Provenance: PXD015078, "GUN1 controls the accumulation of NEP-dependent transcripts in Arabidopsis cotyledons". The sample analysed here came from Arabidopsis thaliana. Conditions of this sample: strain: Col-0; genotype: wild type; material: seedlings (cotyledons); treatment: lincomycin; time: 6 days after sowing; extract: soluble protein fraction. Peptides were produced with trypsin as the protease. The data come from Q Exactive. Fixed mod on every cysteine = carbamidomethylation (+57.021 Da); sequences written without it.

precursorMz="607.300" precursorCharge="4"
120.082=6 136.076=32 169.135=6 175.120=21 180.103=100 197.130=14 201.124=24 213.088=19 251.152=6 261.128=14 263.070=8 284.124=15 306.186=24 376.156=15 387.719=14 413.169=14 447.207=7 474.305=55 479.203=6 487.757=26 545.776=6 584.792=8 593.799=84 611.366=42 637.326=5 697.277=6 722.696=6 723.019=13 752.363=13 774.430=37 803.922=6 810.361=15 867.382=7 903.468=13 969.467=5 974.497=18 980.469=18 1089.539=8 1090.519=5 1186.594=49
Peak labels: Y immonium at 136.08, y1 at 175.12, b2-CH4SO at 197.13, internal SI at 201.12, internal PD at 213.09, internal HL at 251.15, b2 at 261.13, internal M(+15.99)D at 263.07, internal PDA at 284.12, y5++ at 306.19, b3 at 376.16, y6++ at 387.72, internal PDAE at 413.17, y4 at 474.31, b8++ at 479.20, y8++ at 487.76, y10-H2O++ at 584.79, y10++ at 593.80, y5 at 611.37, y19+++ at 722.70, y6 at 774.43, y14++ at 803.92, y7 at 903.47, y17++ at 969.47, y9 at 1089.54, y10 at 1186.59
Best hit: LM(+15.99)DIDSEHLGIPDAEYHSIVR [firm]
Explained intensity: 71% | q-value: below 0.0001 | Residues whose order the peaks leave open: L1-M2, D5-E7, L9-I11, S18-V20